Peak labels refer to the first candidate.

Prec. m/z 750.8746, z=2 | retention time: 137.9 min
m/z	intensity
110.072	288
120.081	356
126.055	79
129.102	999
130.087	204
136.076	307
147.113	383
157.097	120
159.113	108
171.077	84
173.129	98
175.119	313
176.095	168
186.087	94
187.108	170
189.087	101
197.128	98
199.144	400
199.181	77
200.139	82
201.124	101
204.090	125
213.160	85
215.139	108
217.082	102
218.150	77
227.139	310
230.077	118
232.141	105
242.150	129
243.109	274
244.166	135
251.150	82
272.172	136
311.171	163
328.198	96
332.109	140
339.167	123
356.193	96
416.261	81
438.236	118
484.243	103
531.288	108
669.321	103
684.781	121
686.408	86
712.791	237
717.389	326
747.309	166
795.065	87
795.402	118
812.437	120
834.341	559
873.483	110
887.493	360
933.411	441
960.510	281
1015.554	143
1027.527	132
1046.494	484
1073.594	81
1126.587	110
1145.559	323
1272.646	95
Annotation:
175.119: y1 +R
232.141: y2 +G
747.309: y6
834.341: y7 +S
933.411: y8 +V
1046.494: y9 +L
1145.559: y10 +V
186.087: b2 +AN
243.109: b3 +G
356.193: b4 +L
339.167: b4-NH3
438.236: b5-NH3
328.198: a4
Best hit: ANGLVLVSGC[+125.0477]TEGR
Conf.: 99%
Mods: N-ethylmaleimide on C10; Calculated monoisotopic mass: 1499.7402 Da; Precursor error: -3.7 ppm; Measured neutral mass: 1499.735 Da; Residues the ladder does not order: A1-N2, G9-E12

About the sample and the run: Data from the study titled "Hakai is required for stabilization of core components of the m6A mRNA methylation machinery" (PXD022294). Sampled organism(s): Drosophila melanogaster. Cleavage enzyme: trypsin. Instrument used: Q Exactive Plus. Fragmentation used: HCD.